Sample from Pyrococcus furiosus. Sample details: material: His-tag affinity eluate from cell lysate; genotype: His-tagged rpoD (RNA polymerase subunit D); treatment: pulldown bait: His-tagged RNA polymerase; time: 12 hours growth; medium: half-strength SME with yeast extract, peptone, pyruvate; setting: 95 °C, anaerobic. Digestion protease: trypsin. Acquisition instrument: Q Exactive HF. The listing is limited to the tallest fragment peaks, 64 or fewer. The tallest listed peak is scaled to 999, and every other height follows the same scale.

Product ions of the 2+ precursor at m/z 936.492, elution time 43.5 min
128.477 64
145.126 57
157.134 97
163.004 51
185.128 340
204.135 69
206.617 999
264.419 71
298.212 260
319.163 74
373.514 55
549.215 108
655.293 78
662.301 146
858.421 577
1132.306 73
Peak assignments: 204.135 -> y2 | 319.163 -> y3 | 549.215 -> y5 | 662.301 -> y6 | 858.421 -> y8 | 185.128 -> b2 | 298.212 -> b3 | 157.134 -> a2 | 655.293 -> int(PVIDDD)
Interpretation: ALLLSNAM[Oxidation]ALPVIDDDGK - highly likely
Formula: C81H138N20O28S | Intensity explained: 56% | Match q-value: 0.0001 | Taxon: Pyrococcus furiosus | Precursor neutral mass: 1870.969 Da | Residues whose order the peaks leave open: A1-L2, L4-L10, P11-V12, G17-K18